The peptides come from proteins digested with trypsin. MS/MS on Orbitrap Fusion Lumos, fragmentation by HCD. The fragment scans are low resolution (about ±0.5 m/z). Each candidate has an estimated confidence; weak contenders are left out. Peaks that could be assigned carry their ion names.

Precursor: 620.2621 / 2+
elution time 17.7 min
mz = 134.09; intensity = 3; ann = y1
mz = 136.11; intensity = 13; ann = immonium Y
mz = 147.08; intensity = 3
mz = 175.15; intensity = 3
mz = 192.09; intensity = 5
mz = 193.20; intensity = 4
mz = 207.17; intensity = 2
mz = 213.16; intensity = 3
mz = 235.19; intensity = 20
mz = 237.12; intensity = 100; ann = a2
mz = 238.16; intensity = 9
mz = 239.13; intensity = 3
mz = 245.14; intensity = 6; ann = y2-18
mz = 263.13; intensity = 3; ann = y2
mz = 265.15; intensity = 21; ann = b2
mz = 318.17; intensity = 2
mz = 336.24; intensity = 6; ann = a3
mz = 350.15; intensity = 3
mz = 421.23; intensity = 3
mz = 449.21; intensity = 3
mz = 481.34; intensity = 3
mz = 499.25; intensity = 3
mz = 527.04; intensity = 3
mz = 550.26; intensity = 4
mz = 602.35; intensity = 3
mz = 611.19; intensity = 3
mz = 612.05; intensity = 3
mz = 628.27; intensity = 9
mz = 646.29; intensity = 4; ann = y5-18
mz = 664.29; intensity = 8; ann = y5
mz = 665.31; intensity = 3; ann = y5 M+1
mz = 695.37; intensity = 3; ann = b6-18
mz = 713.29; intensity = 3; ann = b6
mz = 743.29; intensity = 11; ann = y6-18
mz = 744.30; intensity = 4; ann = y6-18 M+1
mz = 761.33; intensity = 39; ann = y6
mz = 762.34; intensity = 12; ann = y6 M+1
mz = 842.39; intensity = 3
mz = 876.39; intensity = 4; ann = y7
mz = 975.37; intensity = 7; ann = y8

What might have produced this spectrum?
#1 TYVDPHTYED (near certain, 99%)

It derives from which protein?
Ephrin type-A receptor 2 (Epha2, Q03145), residues 588 to 597; the same sequence is also encoded elsewhere (other genes: 1).